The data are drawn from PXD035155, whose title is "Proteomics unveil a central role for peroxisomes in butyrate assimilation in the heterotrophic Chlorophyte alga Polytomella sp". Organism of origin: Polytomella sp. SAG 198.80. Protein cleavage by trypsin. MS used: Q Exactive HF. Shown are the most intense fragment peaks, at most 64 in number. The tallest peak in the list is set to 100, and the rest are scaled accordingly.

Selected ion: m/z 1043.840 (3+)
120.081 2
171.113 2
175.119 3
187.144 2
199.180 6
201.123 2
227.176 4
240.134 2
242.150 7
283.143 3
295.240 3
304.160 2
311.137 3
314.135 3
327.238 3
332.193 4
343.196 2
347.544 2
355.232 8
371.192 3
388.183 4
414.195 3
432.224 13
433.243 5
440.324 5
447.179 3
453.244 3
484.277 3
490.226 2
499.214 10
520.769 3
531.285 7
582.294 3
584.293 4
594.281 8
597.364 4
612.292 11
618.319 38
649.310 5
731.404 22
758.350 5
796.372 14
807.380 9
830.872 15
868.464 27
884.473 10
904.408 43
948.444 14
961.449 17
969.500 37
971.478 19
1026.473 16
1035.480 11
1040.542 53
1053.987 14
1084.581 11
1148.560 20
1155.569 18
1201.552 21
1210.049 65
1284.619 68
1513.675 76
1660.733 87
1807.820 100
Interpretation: LIAGLENPTDGQIFFNDEDATHLSVQER
Posterior probability: 0.99
Share of listed intensity explained: 77% | Bonds covered: 18 of 27 | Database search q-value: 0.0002 | Stretches of unproven order: A3-G4, L5-E6, P8-I13, N16-D17
Matched peaks: 120.08 -> immonium F; 171.11 -> internal GL; 175.12 -> y1; 199.18 -> a2; 201.12 -> internal LS; 227.18 -> b2; 242.15 -> internal QI; 304.16 -> y2; 314.14 -> internal PTD; 327.24 -> a4; 355.23 -> b4; 371.19 -> internal AGLE; 414.20 -> internal GLEN; 432.22 -> y3; 499.21 -> internal PTDGQ; 520.77 -> y9++; 531.29 -> y4; 597.36 -> b6; 612.29 -> internal PTDGQI; 618.32 -> y5; 731.40 -> y6; 830.87 -> y14++; 868.46 -> y7; 904.41 -> y15++; 969.50 -> y8; 1040.54 -> y9; 1155.57 -> y10; 1201.55 -> y21-NH3++; 1210.05 -> y21++; 1284.62 -> y11; 1513.68 -> y13; 1660.73 -> y14; 1807.82 -> y15